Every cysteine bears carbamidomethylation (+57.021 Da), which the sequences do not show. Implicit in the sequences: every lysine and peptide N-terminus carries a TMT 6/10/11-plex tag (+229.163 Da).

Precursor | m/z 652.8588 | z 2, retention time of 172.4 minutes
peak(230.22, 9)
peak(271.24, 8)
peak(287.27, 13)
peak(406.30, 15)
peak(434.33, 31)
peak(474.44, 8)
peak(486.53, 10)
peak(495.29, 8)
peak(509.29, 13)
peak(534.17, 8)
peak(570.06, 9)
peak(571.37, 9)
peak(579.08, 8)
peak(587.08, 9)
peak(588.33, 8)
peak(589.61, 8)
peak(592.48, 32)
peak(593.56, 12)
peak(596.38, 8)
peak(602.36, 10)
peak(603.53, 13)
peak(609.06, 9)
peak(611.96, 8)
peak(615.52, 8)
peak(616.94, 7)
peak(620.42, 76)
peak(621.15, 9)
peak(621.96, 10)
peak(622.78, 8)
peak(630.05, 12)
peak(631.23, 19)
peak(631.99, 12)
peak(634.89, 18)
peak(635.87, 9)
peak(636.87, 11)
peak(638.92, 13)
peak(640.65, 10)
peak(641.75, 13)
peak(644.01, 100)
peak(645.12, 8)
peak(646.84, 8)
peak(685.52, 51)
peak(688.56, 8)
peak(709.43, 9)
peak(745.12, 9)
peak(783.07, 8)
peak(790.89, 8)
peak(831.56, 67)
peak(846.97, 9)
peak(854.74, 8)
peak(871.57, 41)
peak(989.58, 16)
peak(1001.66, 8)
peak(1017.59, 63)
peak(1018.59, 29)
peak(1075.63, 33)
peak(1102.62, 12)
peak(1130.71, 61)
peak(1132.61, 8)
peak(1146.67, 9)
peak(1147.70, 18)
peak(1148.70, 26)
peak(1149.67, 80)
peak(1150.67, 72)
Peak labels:
271.24,y2-17
287.27,b1
406.30,a2
434.33,b2
474.44,y3
571.37,y4-17
588.33,y4
592.48,a3
602.36,b3-18
620.42,b3
644.01,precursor-18^2+
685.52,y5
831.56,b5
871.57,y6
989.58,a6
1001.66,y7-17
1017.59,b6
1018.59,y7
1130.71,b7
Top candidate: GFWPNWLR (confidence 0.99)
Mods: only the fixed ones; Chemical formula: C62[13C]4H90N15[15N]O12; Mass error: +0.1 ppm; Explained intensity: 51%; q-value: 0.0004; Measured neutral mass: 1303.703 Da; Residues the ladder does not order: none

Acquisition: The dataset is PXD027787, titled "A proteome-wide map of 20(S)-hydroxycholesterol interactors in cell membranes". Sample source (organism): Mus musculus. Recorded for this sample: strain: NIH3T3; material: cell lysate; extract: biotinylated 20(S)-hydroxycholesterol probe pulldown; method: TMT10plex labelling, real-time search. Peptides were produced with trypsin as the protease. Which fragmentation method? CID. The fragment scans are low resolution (about ±0.5 m/z).